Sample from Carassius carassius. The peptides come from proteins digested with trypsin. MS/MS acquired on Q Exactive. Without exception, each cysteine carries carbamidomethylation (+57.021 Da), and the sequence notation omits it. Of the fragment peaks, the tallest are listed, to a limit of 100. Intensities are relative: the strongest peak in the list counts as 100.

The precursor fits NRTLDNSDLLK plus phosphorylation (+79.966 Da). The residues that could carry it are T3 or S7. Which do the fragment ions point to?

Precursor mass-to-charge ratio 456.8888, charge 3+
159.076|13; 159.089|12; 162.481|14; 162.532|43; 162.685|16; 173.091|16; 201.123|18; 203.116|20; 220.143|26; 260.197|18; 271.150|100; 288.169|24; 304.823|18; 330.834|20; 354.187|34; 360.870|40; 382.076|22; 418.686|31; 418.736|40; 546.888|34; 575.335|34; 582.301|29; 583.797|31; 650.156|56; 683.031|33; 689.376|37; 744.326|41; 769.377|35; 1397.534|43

Modification at T3 explains y5^2 at 288.169, y5 at 575.335 and y6 at 689.376; modification at S7 does not. NRT(+79.97)LDNSDLLK, modified at T3.

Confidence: firm
Peak identities: b2 at 271.150 | y6 at 689.376 | y5 at 575.335 | b3-H3PO4 at 354.187 | b5-H3PO4 at 582.301 | y5^2 at 288.169 | y2 at 260.197